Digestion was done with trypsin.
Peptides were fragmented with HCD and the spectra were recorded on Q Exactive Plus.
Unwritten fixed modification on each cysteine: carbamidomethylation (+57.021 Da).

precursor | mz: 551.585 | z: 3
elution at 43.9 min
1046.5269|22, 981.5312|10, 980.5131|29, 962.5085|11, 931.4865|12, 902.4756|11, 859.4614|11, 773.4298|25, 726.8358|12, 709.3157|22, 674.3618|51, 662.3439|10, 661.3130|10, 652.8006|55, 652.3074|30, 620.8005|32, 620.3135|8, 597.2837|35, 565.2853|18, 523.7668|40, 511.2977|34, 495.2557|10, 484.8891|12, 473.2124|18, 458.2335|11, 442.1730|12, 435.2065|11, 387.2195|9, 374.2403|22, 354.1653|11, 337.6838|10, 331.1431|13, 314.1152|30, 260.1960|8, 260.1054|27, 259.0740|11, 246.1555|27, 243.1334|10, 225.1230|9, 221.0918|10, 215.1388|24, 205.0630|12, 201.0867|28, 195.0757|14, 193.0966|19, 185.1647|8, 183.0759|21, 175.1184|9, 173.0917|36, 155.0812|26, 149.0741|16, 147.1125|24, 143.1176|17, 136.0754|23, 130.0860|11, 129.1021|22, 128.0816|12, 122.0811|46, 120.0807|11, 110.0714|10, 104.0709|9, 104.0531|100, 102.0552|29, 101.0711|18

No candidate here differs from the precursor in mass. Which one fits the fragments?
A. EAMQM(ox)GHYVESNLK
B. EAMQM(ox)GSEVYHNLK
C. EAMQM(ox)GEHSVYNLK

EAMQM(ox)GSEVYHNLK, option B. Count the b and y ions that match: 10 for A, 16 for B and 10 for C.

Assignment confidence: 99%
Peak labels: 104.0531 = imm(M), 652.8006 = y11-NH3²⁺, 674.3618 = y5, 523.7668 = y9²⁺, 173.0917 = a2, 597.2837 = y10²⁺, 511.2977 = y4, 314.1152 = b3-H2O, 652.3074 = y11-H2O²⁺, 102.0552 = a1, 201.0867 = b2, 260.1054 = internal-MQ, 773.4298 = y6, 147.1125 = y1, 136.0754 = imm(Y), 374.2403 = y3, 129.1021 = y1-H2O, 1046.5269 = y9, 183.0759 = b2-H2O, 565.2853 = y10-CH4SO²⁺, 101.0711 = imm(Q), 331.1431 = internal-AMQ, 205.0630 = internal-M(ox)G, 484.8891 = y12³⁺, 442.1730 = b4-H2O, 726.8358 = y12²⁺, 130.0860 = y1-NH3, 902.4756 = y7, 495.2557 = y8²⁺, 661.3130 = y11²⁺, 337.6838 = y5²⁺, 110.0714 = imm(H), 387.2195 = y6²⁺, 260.1960 = y2